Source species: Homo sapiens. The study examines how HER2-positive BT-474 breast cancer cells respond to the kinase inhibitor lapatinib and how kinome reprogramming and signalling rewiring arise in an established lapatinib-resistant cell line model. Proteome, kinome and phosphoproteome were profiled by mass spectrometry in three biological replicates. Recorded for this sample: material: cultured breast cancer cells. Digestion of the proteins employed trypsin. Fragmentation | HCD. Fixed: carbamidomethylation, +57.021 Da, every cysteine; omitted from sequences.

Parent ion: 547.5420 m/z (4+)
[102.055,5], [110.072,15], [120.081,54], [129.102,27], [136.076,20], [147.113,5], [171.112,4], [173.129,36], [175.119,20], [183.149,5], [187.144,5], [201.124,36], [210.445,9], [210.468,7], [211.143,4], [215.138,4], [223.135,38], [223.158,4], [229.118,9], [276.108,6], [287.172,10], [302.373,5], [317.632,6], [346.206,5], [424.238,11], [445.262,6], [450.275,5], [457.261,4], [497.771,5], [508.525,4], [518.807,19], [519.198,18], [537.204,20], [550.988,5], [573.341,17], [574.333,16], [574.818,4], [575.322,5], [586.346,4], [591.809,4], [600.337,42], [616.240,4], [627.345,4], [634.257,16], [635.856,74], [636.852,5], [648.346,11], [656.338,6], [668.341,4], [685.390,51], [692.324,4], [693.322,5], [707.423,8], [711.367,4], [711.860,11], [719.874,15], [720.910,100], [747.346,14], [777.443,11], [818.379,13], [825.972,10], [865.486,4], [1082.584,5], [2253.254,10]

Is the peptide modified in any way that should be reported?
Yes, report acetylation on the N-terminus.

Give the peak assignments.
175.119 -> y1 +R | 445.262 -> y3 +NR | 223.135 -> y3(2+) | 450.275 -> y7(2+) | 518.807 -> y8(2+) +H | 346.206 -> y8(3+) | 600.337 -> y9(2+) +Y | 635.856 -> y10(2+) +A | 424.238 -> y10(3+) | 685.390 -> y11(2+) +V | 457.261 -> y11(3+) | 720.910 -> y12(2+) +A | 777.443 -> y13(2+) +L | 825.972 -> y14(2+) +P | 550.988 -> y14(3+) | 508.525 -> y17(4+) +HQD | 537.204 -> b4 | 634.257 -> b5 +P | 317.632 -> b5(2+) | 747.346 -> b6 +L | 818.379 -> b7 +A | 627.345 -> y10-NH3(2+) | 276.108 -> b2-H2O | 519.198 -> b4-H2O | 616.240 -> b5-H2O | 171.112 -> internal AV | 183.149 -> internal PL-CO | 201.124 -> internal ID-CO | 211.143 -> internal PL | 229.118 -> internal ID | 110.072 -> immonium H | 136.076 -> immonium Y

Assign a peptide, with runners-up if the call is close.
[Acetyl]-NHQDPLAVAYHLIIDNRR (confidence 0.99)